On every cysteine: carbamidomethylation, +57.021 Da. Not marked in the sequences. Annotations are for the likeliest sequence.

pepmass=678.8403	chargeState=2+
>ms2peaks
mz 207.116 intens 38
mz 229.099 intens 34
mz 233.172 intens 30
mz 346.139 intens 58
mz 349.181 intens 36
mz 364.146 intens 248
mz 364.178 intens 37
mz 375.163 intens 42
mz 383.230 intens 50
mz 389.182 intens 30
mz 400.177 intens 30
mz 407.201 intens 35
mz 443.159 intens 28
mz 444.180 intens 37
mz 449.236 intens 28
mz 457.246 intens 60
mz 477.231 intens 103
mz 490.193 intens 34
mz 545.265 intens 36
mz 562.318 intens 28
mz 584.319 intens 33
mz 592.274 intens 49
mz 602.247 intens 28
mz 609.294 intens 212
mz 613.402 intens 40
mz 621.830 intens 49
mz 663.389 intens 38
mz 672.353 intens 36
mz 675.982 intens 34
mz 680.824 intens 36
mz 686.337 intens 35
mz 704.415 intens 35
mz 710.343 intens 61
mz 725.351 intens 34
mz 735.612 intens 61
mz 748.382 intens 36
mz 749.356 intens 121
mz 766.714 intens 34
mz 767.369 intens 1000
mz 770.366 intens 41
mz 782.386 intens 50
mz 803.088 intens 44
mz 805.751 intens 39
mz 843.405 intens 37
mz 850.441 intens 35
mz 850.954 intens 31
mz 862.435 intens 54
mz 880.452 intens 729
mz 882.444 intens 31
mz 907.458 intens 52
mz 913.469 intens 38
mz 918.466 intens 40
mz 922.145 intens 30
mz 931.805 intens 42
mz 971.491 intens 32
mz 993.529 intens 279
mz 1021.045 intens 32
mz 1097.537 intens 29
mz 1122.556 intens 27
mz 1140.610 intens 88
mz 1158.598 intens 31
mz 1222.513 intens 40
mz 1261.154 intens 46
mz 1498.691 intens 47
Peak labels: 346.139: b3-H2O+, 364.146: b3+, 449.236: a4+, 477.231: b4+, 592.274: y5-NH3+, 609.294: y5+, 710.343: y6+, 748.382: b7+, 749.356: y7-H2O+, 767.369: y7+, 862.435: y8-H2O+, 880.452: y8+, 993.529: y9+, 1140.610: y10+
Putative peptide: SEFLLGTFTGER
Probability: 99%
Next best: none in contention
Chemical formula: C61H93N15O20
Bond coverage: 6 of 11
Protein's organism: Mus musculus
Order not fixed by the main ion series: S1-E2, F8-R12

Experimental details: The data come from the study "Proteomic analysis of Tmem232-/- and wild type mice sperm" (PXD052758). Origin (species): Mus musculus. The proteins had been digested by trypsin. These spectra were measured on timsTOF Pro. These are deconvoluted peaks, so an ion of higher charge, the precursor included, can appear at its 1+ m/z.